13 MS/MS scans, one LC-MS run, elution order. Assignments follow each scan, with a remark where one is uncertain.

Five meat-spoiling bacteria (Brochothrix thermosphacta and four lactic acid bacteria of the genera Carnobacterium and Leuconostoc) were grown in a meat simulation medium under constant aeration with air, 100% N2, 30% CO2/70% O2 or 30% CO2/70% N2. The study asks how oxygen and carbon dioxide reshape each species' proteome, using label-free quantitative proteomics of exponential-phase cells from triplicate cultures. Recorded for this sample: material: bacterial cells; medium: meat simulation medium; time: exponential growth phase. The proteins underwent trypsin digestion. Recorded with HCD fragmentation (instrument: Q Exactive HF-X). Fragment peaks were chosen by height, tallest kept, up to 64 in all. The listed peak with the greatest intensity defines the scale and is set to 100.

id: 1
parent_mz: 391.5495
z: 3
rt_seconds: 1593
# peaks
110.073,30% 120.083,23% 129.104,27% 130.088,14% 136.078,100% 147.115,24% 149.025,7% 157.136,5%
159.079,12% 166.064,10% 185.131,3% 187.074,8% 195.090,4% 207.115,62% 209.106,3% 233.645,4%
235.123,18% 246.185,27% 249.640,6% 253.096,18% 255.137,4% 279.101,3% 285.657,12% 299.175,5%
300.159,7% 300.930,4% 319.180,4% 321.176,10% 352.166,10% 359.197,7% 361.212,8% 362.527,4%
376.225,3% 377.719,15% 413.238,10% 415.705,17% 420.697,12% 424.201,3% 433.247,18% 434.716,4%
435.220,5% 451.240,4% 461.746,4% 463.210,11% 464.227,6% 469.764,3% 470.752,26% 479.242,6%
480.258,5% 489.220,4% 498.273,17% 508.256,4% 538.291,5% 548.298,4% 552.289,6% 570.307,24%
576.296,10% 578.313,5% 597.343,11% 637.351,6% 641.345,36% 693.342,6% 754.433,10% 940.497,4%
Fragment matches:
* 147.115 = y1
* 246.185 = y2
* 361.212 = y3
* 464.227 = b7++
* 130.088 = y1-NH3
First choice: NINWQRDVK [0.85]
Molecular formula: C51H81N17O15 | Mass error: +14.4 ppm | Order not shown by the fragments: N1-R6

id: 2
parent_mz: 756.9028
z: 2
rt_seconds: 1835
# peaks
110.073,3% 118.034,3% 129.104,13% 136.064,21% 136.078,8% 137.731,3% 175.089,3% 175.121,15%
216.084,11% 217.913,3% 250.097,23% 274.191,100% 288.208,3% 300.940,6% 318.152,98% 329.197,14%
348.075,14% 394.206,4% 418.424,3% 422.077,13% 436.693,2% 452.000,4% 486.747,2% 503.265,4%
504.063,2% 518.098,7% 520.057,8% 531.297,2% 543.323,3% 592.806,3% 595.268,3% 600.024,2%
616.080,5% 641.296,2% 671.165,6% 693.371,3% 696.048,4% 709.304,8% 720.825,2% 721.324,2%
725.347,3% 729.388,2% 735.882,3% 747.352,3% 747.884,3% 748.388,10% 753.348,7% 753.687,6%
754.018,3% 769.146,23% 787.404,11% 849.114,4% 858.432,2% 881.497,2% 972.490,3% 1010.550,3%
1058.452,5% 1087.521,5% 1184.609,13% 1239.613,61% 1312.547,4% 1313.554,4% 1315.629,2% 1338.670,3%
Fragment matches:
* 175.121 = y1
* 274.191 = y2
* 503.265 = y4
* 1184.609 = y10
* 592.806 = y10++
* 329.197 = b3
* 881.497 = b8
* 1010.550 = b9
* 1239.613 = b11
* 1338.670 = b12
* 748.388 = precursor-NH3++
First choice: ATRPLVNEENDVR [0.99]
Molecular formula: C62H105N21O23 | Mass error: +14.4 ppm | Order not shown by the fragments: A1-R3, P4-E8, N10-D11

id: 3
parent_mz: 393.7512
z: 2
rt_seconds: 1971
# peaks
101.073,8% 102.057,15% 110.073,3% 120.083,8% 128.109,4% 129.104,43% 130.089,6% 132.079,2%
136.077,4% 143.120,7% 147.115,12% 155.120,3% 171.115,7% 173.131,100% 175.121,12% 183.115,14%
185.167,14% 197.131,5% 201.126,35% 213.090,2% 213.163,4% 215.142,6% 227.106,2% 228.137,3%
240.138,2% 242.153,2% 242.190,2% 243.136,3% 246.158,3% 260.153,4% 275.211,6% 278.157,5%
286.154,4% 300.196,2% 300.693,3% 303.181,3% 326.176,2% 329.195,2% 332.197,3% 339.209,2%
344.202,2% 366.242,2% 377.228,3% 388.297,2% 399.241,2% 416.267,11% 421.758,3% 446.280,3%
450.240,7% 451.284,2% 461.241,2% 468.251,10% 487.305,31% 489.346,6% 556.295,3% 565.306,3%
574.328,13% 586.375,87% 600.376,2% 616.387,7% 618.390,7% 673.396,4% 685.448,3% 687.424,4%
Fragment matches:
* 175.121 = y1
* 303.181 = y2
* 416.267 = y3
* 487.305 = y4
* 586.375 = y5
* 685.448 = y6
* 201.126 = b2
* 300.196 = b3
* 286.154 = y2-NH3
* 399.241 = y3-NH3
* 183.115 = b2-H2O
* 173.131 = a2
* 143.120 = int VA-CO
* 171.115 = int VA
* 242.153 = int LQ
* 101.073 = imm. Q
First choice: TVVALQR [0.99]
Molecular formula: C34H63N11O10 | Mass error: +15.1 ppm | Order not shown by the fragments: none

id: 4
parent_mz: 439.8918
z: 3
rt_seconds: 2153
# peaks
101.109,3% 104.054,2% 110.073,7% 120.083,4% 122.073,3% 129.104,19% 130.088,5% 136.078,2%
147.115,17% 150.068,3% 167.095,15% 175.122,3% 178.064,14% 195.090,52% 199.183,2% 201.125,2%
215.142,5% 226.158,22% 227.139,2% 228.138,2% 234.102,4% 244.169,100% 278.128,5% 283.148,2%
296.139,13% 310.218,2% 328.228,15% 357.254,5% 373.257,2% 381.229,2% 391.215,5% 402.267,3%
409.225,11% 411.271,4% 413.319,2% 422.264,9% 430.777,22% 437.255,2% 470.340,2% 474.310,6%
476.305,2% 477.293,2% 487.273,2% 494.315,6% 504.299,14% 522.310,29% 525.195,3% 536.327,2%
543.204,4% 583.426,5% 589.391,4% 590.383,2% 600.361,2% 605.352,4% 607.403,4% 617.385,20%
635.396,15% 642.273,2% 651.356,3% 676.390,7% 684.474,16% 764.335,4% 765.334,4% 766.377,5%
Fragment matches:
* 175.122 = y1
* 373.257 = y3
* 474.310 = y4
* 605.352 = y5
* 676.390 = y6
* 296.139 = b3
* 543.204 = b5
* 642.273 = b6
* 278.128 = b3-H2O
* 525.195 = b5-H2O
* 104.054 = imm. M
* 110.073 = imm. H
First choice: HSAC(cam)SVAMTVVR [0.90]
Molecular formula: C53H92N18O17S2 | Mass error: +15.6 ppm | Order not shown by the fragments: H1-A3, C4-S5
Likely also present: GHTLLIPK, 2+, precursor 439.78. Ions: y1 147.115, b2 195.090, y2 244.169, y3 357.254, b4 409.225, y4 470.340, b5 522.310, y5 583.426, b6 635.396, y6 684.474

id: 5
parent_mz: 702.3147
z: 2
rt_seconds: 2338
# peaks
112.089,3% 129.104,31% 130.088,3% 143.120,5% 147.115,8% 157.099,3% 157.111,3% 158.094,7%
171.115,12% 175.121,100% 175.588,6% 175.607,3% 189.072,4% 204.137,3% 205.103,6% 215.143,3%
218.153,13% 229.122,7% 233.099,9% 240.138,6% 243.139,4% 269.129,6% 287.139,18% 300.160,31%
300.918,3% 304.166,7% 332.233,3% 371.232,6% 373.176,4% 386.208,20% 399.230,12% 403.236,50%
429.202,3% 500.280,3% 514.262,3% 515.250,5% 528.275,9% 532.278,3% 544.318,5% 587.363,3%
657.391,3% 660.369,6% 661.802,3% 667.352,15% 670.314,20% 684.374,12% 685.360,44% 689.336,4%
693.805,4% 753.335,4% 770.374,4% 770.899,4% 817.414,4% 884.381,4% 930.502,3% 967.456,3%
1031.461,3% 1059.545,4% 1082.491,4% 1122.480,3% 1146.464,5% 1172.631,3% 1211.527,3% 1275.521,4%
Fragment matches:
* 147.115 = y1
* 218.153 = y2
* 753.335 = y7
* 884.381 = y8
* 1275.521 = y11
* 373.176 = b3
* 129.104 = y1-H2O
* 130.088 = y1-NH3
* 689.336 = y7-CH4SO
* 967.456 = y9-CH4SO
* 1211.527 = y11-CH4SO
* 240.138 = b2-H2O
* 1122.480 = b10-CH4SO
* 670.314 = precursor-CH4SO++
* 693.805 = precursor-NH3++
First choice: KEDFMGMM(ox)AEAK [0.45] / KEDFMGM(ox)MAEAK [0.40]

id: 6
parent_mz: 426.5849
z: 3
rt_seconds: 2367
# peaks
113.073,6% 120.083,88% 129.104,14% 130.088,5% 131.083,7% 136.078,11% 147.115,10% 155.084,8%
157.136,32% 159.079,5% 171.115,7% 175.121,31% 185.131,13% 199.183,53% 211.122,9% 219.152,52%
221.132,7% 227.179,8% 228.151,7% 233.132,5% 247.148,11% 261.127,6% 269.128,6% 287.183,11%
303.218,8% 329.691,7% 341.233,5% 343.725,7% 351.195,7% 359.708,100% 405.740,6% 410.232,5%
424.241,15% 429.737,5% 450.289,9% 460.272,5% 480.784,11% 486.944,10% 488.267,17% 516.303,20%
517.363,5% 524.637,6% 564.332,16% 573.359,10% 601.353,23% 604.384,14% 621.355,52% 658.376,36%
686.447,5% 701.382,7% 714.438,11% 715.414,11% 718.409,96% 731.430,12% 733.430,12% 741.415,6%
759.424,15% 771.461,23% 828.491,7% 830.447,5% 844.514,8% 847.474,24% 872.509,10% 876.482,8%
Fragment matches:
* 175.121 = y1
* 303.218 = y2
* 604.384 = y5
* 733.430 = y6
* 847.474 = y7
* 424.241 = y7++
* 480.784 = y8++
* 516.303 = y9++
* 247.148 = b2
* 715.414 = y6-H2O
* 830.447 = y7-NH3
* 219.152 = a2
* 120.083 = imm. F
First choice: FVALNESTLKR [0.99]
Molecular formula: C57H96N16O17 | Mass error: +14.8 ppm | Order not shown by the fragments: F1-V2, S7-L9

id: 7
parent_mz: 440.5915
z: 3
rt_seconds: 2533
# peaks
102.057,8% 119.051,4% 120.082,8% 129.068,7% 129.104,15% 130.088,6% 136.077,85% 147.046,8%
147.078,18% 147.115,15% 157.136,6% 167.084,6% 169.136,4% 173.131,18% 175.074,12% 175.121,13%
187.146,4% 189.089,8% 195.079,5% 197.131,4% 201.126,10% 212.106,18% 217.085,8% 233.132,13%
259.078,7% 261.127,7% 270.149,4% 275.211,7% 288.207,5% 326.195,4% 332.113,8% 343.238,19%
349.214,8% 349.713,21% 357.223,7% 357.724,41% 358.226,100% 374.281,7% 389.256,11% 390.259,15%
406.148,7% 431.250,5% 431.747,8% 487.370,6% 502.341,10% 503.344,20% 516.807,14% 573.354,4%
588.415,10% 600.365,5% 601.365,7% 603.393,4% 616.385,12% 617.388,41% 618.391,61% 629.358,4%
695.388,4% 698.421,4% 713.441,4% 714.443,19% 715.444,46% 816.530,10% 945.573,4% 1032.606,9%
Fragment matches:
* 147.115 = y1
* 275.211 = y2
* 374.281 = y3
* 487.370 = y4
* 588.415 = y5
* 816.530 = y7
* 945.573 = y8
* 1032.606 = y9
* 516.807 = y9++
* 573.354 = y10++
* 175.074 = b2
* 129.104 = y1-H2O
* 130.088 = y1-NH3
* 270.149 = b3-H2O
* 147.078 = a2
* 102.057 = imm. E
First choice: SSISEDLTIVKK [0.90]
Molecular formula: C57H102N14O21 | Mass error: +13.8 ppm | Order not shown by the fragments: D6-L7

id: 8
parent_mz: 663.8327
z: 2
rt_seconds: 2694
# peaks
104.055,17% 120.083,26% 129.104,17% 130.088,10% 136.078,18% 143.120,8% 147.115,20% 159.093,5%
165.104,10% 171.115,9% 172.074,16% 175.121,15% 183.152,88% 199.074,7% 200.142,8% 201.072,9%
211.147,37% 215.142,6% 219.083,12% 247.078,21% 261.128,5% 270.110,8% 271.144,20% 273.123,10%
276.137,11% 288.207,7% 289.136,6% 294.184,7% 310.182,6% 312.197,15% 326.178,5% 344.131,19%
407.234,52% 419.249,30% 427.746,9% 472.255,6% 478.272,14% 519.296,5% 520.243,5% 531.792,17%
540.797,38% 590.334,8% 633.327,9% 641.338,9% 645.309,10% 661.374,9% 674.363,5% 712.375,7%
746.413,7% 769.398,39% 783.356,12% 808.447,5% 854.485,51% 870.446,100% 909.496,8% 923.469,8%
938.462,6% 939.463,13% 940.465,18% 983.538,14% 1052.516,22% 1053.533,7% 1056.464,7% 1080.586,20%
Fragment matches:
* 147.115 = y1
* 310.182 = y2
* 407.234 = y3
* 478.272 = y4
* 641.338 = y5
* 712.375 = y6
* 769.398 = y7
* 870.446 = y8
* 983.538 = y9
* 1080.586 = y10
* 540.797 = y10++
* 247.078 = b2
* 344.131 = b3
* 129.104 = y1-H2O
* 130.088 = y1-NH3
* 531.792 = y10-H2O++
* 219.083 = a2
* 183.152 = int PI-CO
* 211.147 = int PI
* 215.142 = int IT
* 261.128 = int PY
* 294.184 = int PIT-H2O
* 312.197 = int PIT
* 326.178 = int DPI
* 104.055 = imm. M
* 136.078 = imm. Y
First choice: MDPITGAYAPYK [0.99]
Molecular formula: C61H91N13O18S | Mass error: +13.8 ppm | Order not shown by the fragments: M1-D2
Likely also present: FQEDFAAAATTR, 2+, precursor 664.33. Ions: y1 175.121, b2 276.137, y5 519.296, y6 590.334, y7 661.374, y8 808.447, y9 923.469, y10 1052.516

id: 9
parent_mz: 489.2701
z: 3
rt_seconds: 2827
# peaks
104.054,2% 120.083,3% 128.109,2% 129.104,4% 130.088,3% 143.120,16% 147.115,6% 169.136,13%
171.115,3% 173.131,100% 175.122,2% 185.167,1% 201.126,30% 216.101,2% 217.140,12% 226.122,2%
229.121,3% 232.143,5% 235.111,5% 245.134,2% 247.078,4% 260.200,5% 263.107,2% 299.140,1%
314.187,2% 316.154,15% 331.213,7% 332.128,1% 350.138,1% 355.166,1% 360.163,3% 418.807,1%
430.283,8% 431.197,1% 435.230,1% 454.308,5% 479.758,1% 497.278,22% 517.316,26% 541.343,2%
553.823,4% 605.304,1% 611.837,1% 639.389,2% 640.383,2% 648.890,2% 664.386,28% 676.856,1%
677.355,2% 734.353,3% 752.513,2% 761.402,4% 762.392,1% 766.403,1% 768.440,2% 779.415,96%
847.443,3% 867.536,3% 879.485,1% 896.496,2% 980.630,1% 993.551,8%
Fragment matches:
* 147.115 = y1
* 260.200 = y2
* 639.389 = y5
* 768.440 = y6
* 896.496 = y7
* 993.551 = y8
* 497.278 = y8++
* 553.823 = y9++
* 676.856 = y11++
* 245.134 = b2
* 360.163 = b3
* 129.104 = y1-H2O
* 130.088 = y1-NH3
* 217.140 = a2
* 104.054 = imm. M
* 677.355 = y11++ isotope
First choice: IMDLPQEHLEIK [0.90]
Molecular formula: C65H108N16O20S | Mass error: +16.2 ppm | Order not shown by the fragments: H8-E10

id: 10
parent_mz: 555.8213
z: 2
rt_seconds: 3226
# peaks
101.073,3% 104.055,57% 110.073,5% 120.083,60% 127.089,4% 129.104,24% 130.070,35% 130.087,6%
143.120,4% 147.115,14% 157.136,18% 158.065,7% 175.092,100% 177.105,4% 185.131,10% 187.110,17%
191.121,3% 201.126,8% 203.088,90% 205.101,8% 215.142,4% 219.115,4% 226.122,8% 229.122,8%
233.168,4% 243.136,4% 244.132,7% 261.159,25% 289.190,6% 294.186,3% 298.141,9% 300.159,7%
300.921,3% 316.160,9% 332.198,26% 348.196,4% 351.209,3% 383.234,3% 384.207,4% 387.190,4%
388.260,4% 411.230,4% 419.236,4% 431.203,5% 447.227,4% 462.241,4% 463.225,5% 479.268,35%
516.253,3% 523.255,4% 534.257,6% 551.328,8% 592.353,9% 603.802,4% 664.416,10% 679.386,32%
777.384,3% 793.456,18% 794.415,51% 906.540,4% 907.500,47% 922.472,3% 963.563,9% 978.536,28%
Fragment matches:
* 147.115 = y1
* 289.190 = y3
* 388.260 = y4
* 551.328 = y5
* 664.416 = y6
* 793.456 = y7
* 906.540 = y8
* 963.563 = y9
* 205.101 = b2
* 447.227 = b4
* 129.104 = y1-H2O
* 130.087 = y1-NH3
* 201.126 = y2-NH3
* 177.105 = a2
* 419.236 = a4
* 120.083 = imm. F
First choice: FGIEIYVAAK [0.99]
Molecular formula: C54H83N11O14 | Mass error: +14.3 ppm | Order not shown by the fragments: none
Likely also present: MALDSIFANK, 2+, precursor 555.30. Ions: b2 203.088, y2 261.159, y3 332.198, b4 431.203, y4 479.268, y5 592.353, y6 679.386, y7 794.415, y8 907.500, y9 978.536

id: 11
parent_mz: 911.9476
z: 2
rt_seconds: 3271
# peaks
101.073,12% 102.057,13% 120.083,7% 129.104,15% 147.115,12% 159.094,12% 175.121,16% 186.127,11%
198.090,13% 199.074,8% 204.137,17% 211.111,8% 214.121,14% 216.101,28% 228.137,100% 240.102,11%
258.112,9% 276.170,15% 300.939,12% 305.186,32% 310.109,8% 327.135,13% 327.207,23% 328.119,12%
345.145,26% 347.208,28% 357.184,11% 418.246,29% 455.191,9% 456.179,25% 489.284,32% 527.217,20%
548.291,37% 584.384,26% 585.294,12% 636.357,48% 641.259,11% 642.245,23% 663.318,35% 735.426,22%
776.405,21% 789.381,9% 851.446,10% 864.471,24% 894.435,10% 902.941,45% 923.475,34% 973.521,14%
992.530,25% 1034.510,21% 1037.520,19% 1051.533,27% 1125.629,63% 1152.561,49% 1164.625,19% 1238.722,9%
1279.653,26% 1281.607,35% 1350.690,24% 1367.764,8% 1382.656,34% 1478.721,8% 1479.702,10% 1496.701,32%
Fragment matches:
* 147.115 = y1
* 204.137 = y2
* 305.186 = y3
* 548.291 = y5
* 663.318 = y6
* 776.405 = y7
* 923.475 = y8
* 1051.533 = y9
* 1164.625 = y10
* 1279.653 = y11
* 1350.690 = y12
* 216.101 = b2
* 345.145 = b3
* 129.104 = y1-H2O
* 186.127 = y2-H2O
* 1034.510 = y9-NH3
* 198.090 = b2-H2O
* 199.074 = b2-NH3
* 327.135 = b3-H2O
* 328.119 = b3-NH3
* 455.191 = b4-H2O
* 456.179 = b4-NH3
* 527.217 = b5-NH3
* 641.259 = b6-H2O
* 642.245 = b6-NH3
* 101.073 = a1
* 902.941 = precursor-H2O++
* 240.102 = int EQ-H2O
* 258.112 = int EQ
* 357.184 = int DIQ
* 102.057 = imm. E
* 120.083 = imm. F
* 159.094 = imm. W
First choice: QSEQADIQFIDGWTGK [0.99]
Molecular formula: C80H119N21O28 | Mass error: +15.0 ppm | Order not shown by the fragments: Q1-S2, G12-W13
Likely also present: INVNTEC(cam)QEVFAAATR, 2+, precursor 911.96. Ions: y1 175.121, b2 228.137, y2 276.170, b3 327.207, y3 347.208, y4 418.246, y5 489.284, y6 636.357, y7 735.426, y8 864.471, y9 992.530, y10 1152.561, y11 1281.607, y12 1382.656, y13 1496.701

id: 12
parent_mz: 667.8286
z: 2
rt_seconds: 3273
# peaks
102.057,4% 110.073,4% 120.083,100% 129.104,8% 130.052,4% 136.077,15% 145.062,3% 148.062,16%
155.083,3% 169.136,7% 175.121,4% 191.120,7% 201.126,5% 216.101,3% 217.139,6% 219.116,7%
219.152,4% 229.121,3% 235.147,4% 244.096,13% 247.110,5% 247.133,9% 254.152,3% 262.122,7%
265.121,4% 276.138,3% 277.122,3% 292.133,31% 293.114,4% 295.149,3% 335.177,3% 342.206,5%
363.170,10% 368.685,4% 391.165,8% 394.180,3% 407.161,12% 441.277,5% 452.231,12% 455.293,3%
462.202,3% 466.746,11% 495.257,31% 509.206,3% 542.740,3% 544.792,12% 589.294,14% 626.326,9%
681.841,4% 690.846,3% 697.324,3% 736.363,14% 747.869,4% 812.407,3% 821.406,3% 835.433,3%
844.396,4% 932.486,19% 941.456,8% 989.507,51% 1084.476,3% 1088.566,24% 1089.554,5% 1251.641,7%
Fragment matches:
* 148.062 = y1
* 247.133 = y2
* 812.407 = b6
* 941.456 = b7
* 130.052 = y1-H2O
* 229.121 = y2-H2O
* 217.139 = a2
* 102.057 = imm. E
* 120.083 = imm. F
* 136.077 = imm. Y
First choice: IMKYEFEFVE [0.90]
Molecular formula: C64H91N11O18S | Mass error: +12.1 ppm | Order not shown by the fragments: I1-F6

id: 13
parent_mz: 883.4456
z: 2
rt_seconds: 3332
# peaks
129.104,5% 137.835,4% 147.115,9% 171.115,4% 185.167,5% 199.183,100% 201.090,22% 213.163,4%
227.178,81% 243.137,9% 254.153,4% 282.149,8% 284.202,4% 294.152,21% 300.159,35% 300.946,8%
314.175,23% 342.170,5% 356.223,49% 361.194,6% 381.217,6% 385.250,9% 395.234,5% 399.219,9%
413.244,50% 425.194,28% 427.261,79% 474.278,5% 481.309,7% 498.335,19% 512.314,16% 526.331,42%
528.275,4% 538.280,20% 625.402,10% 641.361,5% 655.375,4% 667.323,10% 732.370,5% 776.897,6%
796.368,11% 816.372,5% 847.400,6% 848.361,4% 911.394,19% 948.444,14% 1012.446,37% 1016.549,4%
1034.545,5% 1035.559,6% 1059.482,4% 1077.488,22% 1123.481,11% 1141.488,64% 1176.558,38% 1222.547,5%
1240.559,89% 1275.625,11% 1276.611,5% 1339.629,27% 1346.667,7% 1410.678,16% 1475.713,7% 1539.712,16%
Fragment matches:
* 147.115 = y1
* 294.152 = y2
* 425.194 = y3
* 538.280 = y4
* 667.323 = y5
* 796.368 = y6
* 911.394 = y7
* 1012.446 = y8
* 1141.488 = y9
* 1240.559 = y10
* 1339.629 = y11
* 1410.678 = y12
* 1539.712 = y13
* 227.178 = b2
* 356.223 = b3
* 427.261 = b4
* 526.331 = b5
* 625.402 = b6
* 129.104 = y1-H2O
* 361.194 = y3-CH4SO
* 474.278 = y4-CH4SO
* 732.370 = y6-CH4SO
* 847.400 = y7-CH4SO
* 948.444 = y8-CH4SO
* 1077.488 = y9-CH4SO
* 1123.481 = y9-H2O
* 1176.558 = y10-CH4SO
* 1222.547 = y10-H2O
* 1275.625 = y11-CH4SO
* 1346.667 = y12-CH4SO
* 1475.713 = y13-CH4SO
* 199.183 = a2
* 498.335 = a5
* 171.115 = int AV
* 201.090 = int EA
* 243.137 = int IE
* 282.149 = int EAV-H2O
* 300.159 = int EAV
* 314.175 = int IEA
* 413.244 = int IEAV
First choice: LIEAVVETDEELMM(ox)K [0.95]
Molecular formula: C75H128N16O28S2 | Mass error: +13.6 ppm | Order not shown by the fragments: none